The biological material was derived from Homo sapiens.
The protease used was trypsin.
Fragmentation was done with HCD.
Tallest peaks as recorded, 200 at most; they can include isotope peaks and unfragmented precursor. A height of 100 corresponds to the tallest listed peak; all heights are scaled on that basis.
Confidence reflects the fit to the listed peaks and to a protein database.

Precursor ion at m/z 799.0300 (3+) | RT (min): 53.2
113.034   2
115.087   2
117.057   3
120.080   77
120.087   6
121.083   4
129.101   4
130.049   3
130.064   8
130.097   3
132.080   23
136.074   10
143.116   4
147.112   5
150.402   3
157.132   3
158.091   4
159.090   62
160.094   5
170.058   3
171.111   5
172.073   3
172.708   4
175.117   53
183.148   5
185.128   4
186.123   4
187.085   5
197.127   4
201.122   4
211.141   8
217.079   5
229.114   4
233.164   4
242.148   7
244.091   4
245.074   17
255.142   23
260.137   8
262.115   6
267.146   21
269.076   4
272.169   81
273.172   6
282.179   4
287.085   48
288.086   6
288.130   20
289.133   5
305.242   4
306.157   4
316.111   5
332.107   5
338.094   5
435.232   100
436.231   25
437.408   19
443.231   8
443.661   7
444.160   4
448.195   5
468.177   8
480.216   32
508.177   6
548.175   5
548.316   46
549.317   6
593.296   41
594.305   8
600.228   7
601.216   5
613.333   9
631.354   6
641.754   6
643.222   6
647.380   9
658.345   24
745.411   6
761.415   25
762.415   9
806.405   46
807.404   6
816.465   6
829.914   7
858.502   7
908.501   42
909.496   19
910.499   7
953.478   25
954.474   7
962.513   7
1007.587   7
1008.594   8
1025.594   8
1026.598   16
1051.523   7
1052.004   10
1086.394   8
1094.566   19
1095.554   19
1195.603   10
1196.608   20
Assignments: 175.12 [y1], 272.17 [y2], 435.23 [y3], 548.32 [y4], 647.38 [y5], 761.42 [y6], 908.50 [y7], 1094.57 [y8], 1195.60 [y9], 158.09 [y1-NH3], 255.14 [y2-NH3], 157.13 [AI-CO internal], 185.13 [AI internal], 217.08 [DE-CO internal], 244.09 [QD internal], 245.07 [DE internal], 260.14 [TW-CO internal], 262.12 [FN internal], 288.13 [TW internal], 316.11 [DEA internal], 448.20 [WFN internal], 120.08 [F immonium], 136.07 [Y immonium], 159.09 [W immonium], 121.08 [F immonium isotope], 160.09 [W immonium isotope], 273.17 [y2 isotope], 289.13 [TW internal isotope], 436.23 [y3 isotope], 549.32 [y4 isotope], 762.42 [y6 isotope]
Proposed peptide: (carb)-DEGGNQQDEAITWFNVIYPR (prob. 90%)
Modified residues: carbamylation on the N-terminus
Chemical formula: C105H151N29O36
Precursor error: -8.1 ppm
Backbone bonds with an ion: 9 of 19
Species: Homo sapiens
Observed mass: 2394.068 Da
Order not shown by the fragments: D1-I11